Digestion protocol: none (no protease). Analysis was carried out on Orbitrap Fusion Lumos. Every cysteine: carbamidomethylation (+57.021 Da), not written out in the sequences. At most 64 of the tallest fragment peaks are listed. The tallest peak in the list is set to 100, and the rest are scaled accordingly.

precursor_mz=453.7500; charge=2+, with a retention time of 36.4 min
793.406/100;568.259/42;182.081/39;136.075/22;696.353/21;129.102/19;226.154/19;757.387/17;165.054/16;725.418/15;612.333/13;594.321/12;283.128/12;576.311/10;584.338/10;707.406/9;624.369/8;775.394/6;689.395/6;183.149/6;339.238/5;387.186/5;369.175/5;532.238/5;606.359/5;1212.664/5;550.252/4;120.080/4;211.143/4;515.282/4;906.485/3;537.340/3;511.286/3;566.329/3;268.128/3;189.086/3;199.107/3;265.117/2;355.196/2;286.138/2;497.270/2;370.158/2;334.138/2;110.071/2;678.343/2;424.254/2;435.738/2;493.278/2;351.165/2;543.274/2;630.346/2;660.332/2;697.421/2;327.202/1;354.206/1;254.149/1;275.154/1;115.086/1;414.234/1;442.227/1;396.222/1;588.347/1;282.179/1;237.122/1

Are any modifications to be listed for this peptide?
No modification to report.

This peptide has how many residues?
Its length is 8 residues.

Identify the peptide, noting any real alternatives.
LPKPTSTY, 0.99

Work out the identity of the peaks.
y1 +Y: 182.081
y2 +T: 283.128
y3 +S: 370.158
y5 +PT: 568.259
y6 +K: 696.353
y7 +P: 793.406
b2 +LP: 211.143
b3 +K: 339.238
b5 +PT: 537.340
b6 +S: 624.369
b7 +T: 725.418
y2-H2O: 265.117
y5-H2O: 550.252
y6-H2O: 678.343
y7-H2O: 775.394
b6-H2O: 606.359
b7-H2O: 707.406
b7-H2O^2: 354.206
a2: 183.149
a7: 697.421
p: 906.485
TS internal: 189.086
PT internal: 199.107
PK internal: 226.154
PTS-H2O internal: 268.128
PTS internal: 286.138
KPT internal: 327.202
PTST internal: 387.186
KPTS internal: 414.234
PKPT internal: 424.254
PKPTS internal: 511.286
PKPTST internal: 612.333
imm Y: 136.075